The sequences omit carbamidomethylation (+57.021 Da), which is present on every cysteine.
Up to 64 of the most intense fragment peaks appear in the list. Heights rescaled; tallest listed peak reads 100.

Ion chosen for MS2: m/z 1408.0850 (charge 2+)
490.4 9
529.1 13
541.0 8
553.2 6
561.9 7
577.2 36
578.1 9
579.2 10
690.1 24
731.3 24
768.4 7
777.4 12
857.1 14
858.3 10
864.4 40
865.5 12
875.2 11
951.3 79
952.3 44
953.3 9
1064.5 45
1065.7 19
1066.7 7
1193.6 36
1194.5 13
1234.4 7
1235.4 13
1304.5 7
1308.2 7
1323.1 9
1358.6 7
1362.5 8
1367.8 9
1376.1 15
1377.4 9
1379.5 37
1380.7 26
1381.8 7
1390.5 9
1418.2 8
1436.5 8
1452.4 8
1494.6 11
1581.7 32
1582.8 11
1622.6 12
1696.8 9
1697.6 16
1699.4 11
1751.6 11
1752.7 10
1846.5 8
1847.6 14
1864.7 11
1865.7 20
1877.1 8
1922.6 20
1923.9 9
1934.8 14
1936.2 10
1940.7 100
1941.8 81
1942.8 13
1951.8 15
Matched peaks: y3 +EWR 490.4, y4 +S 577.2, y5 +I 690.1, y6 +S 777.4, y7 +S 864.4, y8 +S 951.3, y9 +L 1064.5, y10 +E 1193.6, y12 +GE 1379.5, y13 +D 1494.6, y14 +S 1581.7, y15 +D 1696.8, y17 +PM(ox) 1940.7, b5 529.1, b7 +SD 731.3, b9 +GS 875.2, b12 +PM(ox)D 1234.4, b14 +SD 1436.5, b16 +GE 1622.6, b17 +E 1751.6, b18 +L 1864.7, b19 +S 1951.8, y12-NH3 1362.5, b9-H2O 857.1, b14-H2O 1418.2, b18-H2O 1846.5, b18-NH3 1847.6, b19-NH3 1934.8, y4 M+1 578.1, y7 M+1 865.5, y8 M+1 952.3, y9 M+1 1065.7, y10 M+1 1194.5, y12 M+1 1380.7, y14 M+1 1582.8, b17 M+1 1752.7, y17 M+1 1941.8
Proposed peptide: LADNDSDGSPM(ox)DSDGEELSSSISEWR
Posterior probability: 99%
Modifications: oxidation on M11; Calculated mass: 2814.1410 Da; Mass error: +5.1 ppm; Cleavages seen: 15 of 25; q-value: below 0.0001; Species: Escherichia coli; Measured neutral mass: 2814.155 Da; Order not fixed by the main ion series: L1-D5, S6-D7, G8-S9, P10-M11, G15-E16, E24-R26

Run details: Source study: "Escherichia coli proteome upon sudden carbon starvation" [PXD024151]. The sample comes from Escherichia coli. The sample: material: cells. Digestion enzyme: trypsin. Run on LTQ Orbitrap Elite, fragmented with CID. MS2 resolution: low (0.5 m/z tolerance).